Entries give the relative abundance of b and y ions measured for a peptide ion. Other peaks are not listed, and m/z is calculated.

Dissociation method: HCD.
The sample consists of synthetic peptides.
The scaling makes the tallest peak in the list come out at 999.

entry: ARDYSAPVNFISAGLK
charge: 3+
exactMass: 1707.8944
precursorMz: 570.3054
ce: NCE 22
peak_list:
- [147.113, 26, "y1"]
- [260.197, 5, "y2"]
- [294.689, 7, "y6(2+)"]
- [317.218, 19, "y3"]
- [332.656, 46, "b6(2+)"]
- [368.224, 65, "y7(2+)"]
- [381.182, 659, "b7(2+)"]
- [388.255, 35, "y4"]
- [425.245, 142, "y8(2+)"]
- [430.717, 121, "b8(2+)"]
- [475.287, 272, "y5"]
- [487.738, 148, "b9(2+)"]
- [523.306, 692, "y10(2+)"]
- [558.824, 29, "y11(2+)"]
- [561.272, 315, "b10(2+)"]
- [588.372, 445, "y6"]
- [593.268, 51, "b5"]
- [617.814, 22, "b11(2+)"]
- [661.330, 22, "b12(2+)"]
- [664.305, 999, "b6"]
- [725.360, 15, "b14(2+)"]
- [735.440, 305, "y7"]
- [781.902, 8, "b15(2+)"]
- [849.483, 645, "y8"]
- [860.426, 284, "b8"]
- [948.551, 86, "y9"]
- [974.469, 130, "b9"]
- [1045.604, 69, "y10"]
- [1121.537, 31, "b10"]

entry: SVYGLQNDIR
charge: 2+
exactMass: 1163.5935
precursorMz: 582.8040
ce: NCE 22
peak_list:
- [175.119, 41, "y1"]
- [187.108, 215, "b2"]
- [288.203, 121, "y2"]
- [350.171, 72, "b3"]
- [379.711, 28, "y6(2+)"]
- [403.230, 16, "y3"]
- [407.193, 53, "b4"]
- [489.754, 999, "y8(2+)"]
- [517.273, 100, "y4"]
- [520.277, 38, "b5"]
- [539.288, 25, "y9(2+)"]
- [645.331, 216, "y5"]
- [648.335, 14, "b6"]
- [758.416, 69, "y6"]
- [762.378, 6, "b7"]
- [815.437, 320, "y7"]
- [978.500, 344, "y8"]
- [990.489, 9, "b9"]

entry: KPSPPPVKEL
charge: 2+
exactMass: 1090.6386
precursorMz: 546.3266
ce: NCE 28
peak_list:
- [132.102, 56, "y1"]
- [226.155, 315, "b2"]
- [254.150, 49, "b5(2+)"]
- [261.145, 131, "y2"]
- [302.676, 54, "b6(2+)"]
- [313.187, 107, "b3"]
- [389.239, 286, "y3"]
- [390.237, 251, "y7(2+)"]
- [410.240, 29, "b4"]
- [416.258, 91, "b8(2+)"]
- [433.753, 20, "y8(2+)"]
- [480.779, 999, "b9(2+)"]
- [482.279, 172, "y9(2+)"]
- [488.308, 21, "y4"]
- [507.293, 60, "b5"]
- [585.361, 67, "y5"]
- [604.345, 31, "b6"]
- [682.413, 187, "y6"]
- [703.414, 953, "b7"]
- [779.466, 511, "y7"]
- [831.509, 558, "b8"]
- [866.498, 310, "y8"]
- [960.551, 20, "b9"]
- [963.551, 275, "y9"]

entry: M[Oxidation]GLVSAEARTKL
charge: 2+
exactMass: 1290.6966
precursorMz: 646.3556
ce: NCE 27
peak_list:
- [132.102, 7, "y1"]
- [205.064, 286, "b2"]
- [260.197, 31, "y2"]
- [318.148, 999, "b3"]
- [361.245, 31, "y3"]
- [417.217, 275, "b4"]
- [438.251, 17, "y8(2+)"]
- [487.785, 39, "y9(2+)"]
- [504.249, 58, "b5"]
- [517.346, 40, "y4"]
- [544.327, 80, "y10(2+)"]
- [572.838, 20, "y11(2+)"]
- [575.286, 29, "b6"]
- [580.808, 223, "b11(2+)"]
- [588.383, 155, "y5"]
- [704.328, 27, "b7"]
- [717.425, 145, "y6"]
- [775.365, 9, "b8"]
- [788.462, 222, "y7"]
- [875.495, 934, "y8"]
- [931.467, 28, "b9"]
- [974.563, 676, "y9"]
- [1032.514, 28, "b10"]
- [1087.647, 44, "y10"]
- [1144.668, 37, "y11"]

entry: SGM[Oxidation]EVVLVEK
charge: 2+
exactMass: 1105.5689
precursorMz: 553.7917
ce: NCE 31
peak_list:
- [145.061, 101, "b2"]
- [147.113, 303, "y1"]
- [276.155, 359, "y2"]
- [292.096, 280, "b3"]
- [375.224, 350, "y3"]
- [421.139, 220, "b4"]
- [481.765, 387, "y8(2+)"]
- [488.308, 438, "y4"]
- [510.276, 49, "y9(2+)"]
- [520.207, 170, "b5"]
- [587.376, 753, "y5"]
- [619.276, 93, "b6"]
- [686.445, 695, "y6"]
- [732.360, 87, "b7"]
- [815.487, 999, "y7"]
- [831.428, 23, "b8"]
- [960.471, 63, "b9"]
- [962.523, 91, "y8"]
- [1019.544, 25, "y9"]

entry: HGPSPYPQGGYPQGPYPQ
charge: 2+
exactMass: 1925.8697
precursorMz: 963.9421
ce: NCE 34
peak_list:
- [147.076, 176, "y1"]
- [195.088, 8, "b2"]
- [244.129, 999, "y2"]
- [379.172, 27, "b4"]
- [407.193, 29, "y3"]
- [504.245, 25, "y4"]
- [561.267, 51, "y5"]
- [639.289, 126, "b6"]
- [712.323, 18, "b14(2+)"]
- [786.378, 108, "y7"]
- [864.400, 43, "b8"]
- [921.421, 19, "b9"]
- [978.443, 48, "b10"]
- [1141.506, 256, "b11"]
- [1238.559, 16, "b12"]
- [1288.596, 13, "y12"]
- [1366.617, 94, "b13"]
- [1423.639, 78, "b14"]
- [1520.692, 14, "b15"]
- [1683.755, 89, "b16"]

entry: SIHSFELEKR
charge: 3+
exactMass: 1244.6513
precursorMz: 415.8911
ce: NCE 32
peak_list:
- [152.111, 19, "y2(2+)"]
- [175.119, 782, "y1"]
- [201.123, 155, "b2"]
- [216.632, 30, "y3(2+)"]
- [273.174, 234, "y4(2+)"]
- [303.214, 999, "y2"]
- [337.695, 34, "y5(2+)"]
- [338.182, 251, "b3"]
- [351.166, 16, "b6(2+)"]
- [411.229, 102, "y6(2+)"]
- [425.214, 127, "b4"]
- [432.257, 855, "y3"]
- [454.745, 302, "y7(2+)"]
- [523.275, 605, "y8(2+)"]
- [545.341, 585, "y4"]
- [572.283, 53, "b5"]
- [674.383, 405, "y5"]
- [701.325, 128, "b6"]
- [814.409, 9, "b7"]
- [821.452, 322, "y6"]
- [908.484, 464, "y7"]

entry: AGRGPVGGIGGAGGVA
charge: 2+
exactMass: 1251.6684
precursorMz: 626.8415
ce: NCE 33
peak_list:
- [129.066, 41, "b2"]
- [189.123, 313, "y2"]
- [246.145, 48, "y3"]
- [303.166, 74, "y4"]
- [326.680, 26, "b8(2+)"]
- [374.203, 37, "y5"]
- [383.222, 64, "b9(2+)"]
- [411.733, 145, "b10(2+)"]
- [439.241, 34, "b5"]
- [440.243, 534, "b11(2+)"]
- [475.762, 353, "b12(2+)"]
- [488.246, 117, "y7"]
- [504.273, 451, "b13(2+)"]
- [532.783, 533, "b14(2+)"]
- [538.310, 470, "b6"]
- [582.318, 55, "b15(2+)"]
- [595.331, 153, "b7"]
- [601.330, 14, "y8"]
- [652.353, 258, "b8"]
- [658.352, 8, "y9"]
- [715.373, 30, "y10"]
- [765.437, 400, "b9"]
- [822.458, 215, "b10"]
- [879.480, 237, "b11"]
- [911.495, 7, "y12"]
- [950.517, 264, "b12"]
- [968.516, 8, "y13"]
- [1007.538, 178, "b13"]
- [1064.560, 999, "b14"]
- [1124.617, 4, "y14"]
- [1163.628, 12, "b15"]

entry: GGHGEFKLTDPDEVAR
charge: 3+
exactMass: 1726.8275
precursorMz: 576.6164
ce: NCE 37
peak_list:
- [175.119, 218, "y1"]
- [246.156, 28, "y2"]
- [252.109, 179, "b3"]
- [309.131, 75, "b4"]
- [343.677, 149, "y6(2+)"]
- [345.224, 75, "y3"]
- [438.173, 166, "b5"]
- [474.267, 260, "y4"]
- [585.242, 186, "b6"]
- [589.294, 156, "y5"]
- [686.347, 999, "y6"]
- [713.337, 64, "b7"]
- [801.374, 123, "y7"]
- [902.421, 153, "y8"]
- [1015.505, 53, "y9"]

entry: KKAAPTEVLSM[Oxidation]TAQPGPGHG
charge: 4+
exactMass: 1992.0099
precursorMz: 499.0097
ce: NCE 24
peak_list:
- [129.102, 136, "b2(2+)"]
- [213.098, 25, "y2"]
- [261.127, 261, "y6(2+)"]
- [299.190, 12, "b6(2+)"]
- [363.711, 58, "b7(2+)"]
- [367.172, 83, "y4"]
- [391.550, 29, "b11(3+)"]
- [413.245, 82, "b8(2+)"]
- [424.194, 99, "y5"]
- [425.232, 111, "b12(3+)"]
- [448.911, 121, "b13(3+)"]
- [469.787, 51, "b9(2+)"]
- [513.303, 36, "b10(2+)"]
- [521.247, 999, "y6"]
- [586.821, 155, "b11(2+)"]
- [637.345, 370, "b12(2+)"]
- [649.305, 115, "y7"]
- [672.863, 331, "b13(2+)"]
- [720.342, 18, "y8"]
- [726.414, 40, "b7"]
- [736.893, 113, "b14(2+)"]
- [825.483, 21, "b8"]

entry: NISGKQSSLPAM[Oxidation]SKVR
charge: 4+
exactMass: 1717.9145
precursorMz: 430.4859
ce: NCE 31
peak_list:
- [175.119, 88, "y1"]
- [201.645, 2, "y3(2+)"]
- [228.134, 82, "b2"]
- [245.161, 10, "y4(2+)"]
- [268.818, 68, "y7(3+)"]
- [274.187, 44, "y2"]
- [306.513, 3, "y8(3+)"]
- [315.166, 8, "b3"]
- [318.679, 52, "y5(2+)"]
- [354.197, 56, "y6(2+)"]
- [372.188, 3, "b4"]
- [402.282, 29, "y3"]
- [402.723, 999, "y7(2+)"]
- [449.919, 37, "y12(3+)"]
- [458.248, 24, "b9(2+)"]
- [459.266, 65, "y8(2+)"]
- [468.926, 40, "y13(3+)"]
- [489.314, 107, "y4"]
- [497.936, 171, "y14(3+)"]
- [500.283, 3, "b5"]
- [502.781, 29, "y9(2+)"]
- [535.631, 5, "y15(3+)"]
- [542.293, 7, "b11(2+)"]
- [546.298, 53, "y10(2+)"]
- [610.327, 27, "y11(2+)"]
- [628.341, 3, "b6"]
- [636.350, 66, "y5"]
- [674.374, 6, "y12(2+)"]
- [702.885, 2, "y13(2+)"]
- [707.387, 64, "y6"]
- [715.373, 3, "b7"]
- [746.401, 4, "y14(2+)"]
- [802.405, 6, "b8"]
- [804.440, 141, "y7"]
- [917.524, 4, "y8"]
- [1004.556, 5, "y9"]
- [1091.588, 3, "y10"]

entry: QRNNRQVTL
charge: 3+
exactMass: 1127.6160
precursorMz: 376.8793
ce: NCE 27
peak_list:
- [132.102, 402, "y1"]
- [143.087, 8, "b2(2+)"]
- [233.150, 179, "y2"]
- [285.167, 16, "b2"]
- [335.181, 319, "b5(2+)"]
- [399.210, 999, "b3"]
- [448.744, 689, "b7(2+)"]
- [499.268, 693, "b8(2+)"]
- [500.786, 12, "y8(2+)"]
- [513.253, 17, "b4"]
- [669.354, 26, "b5"]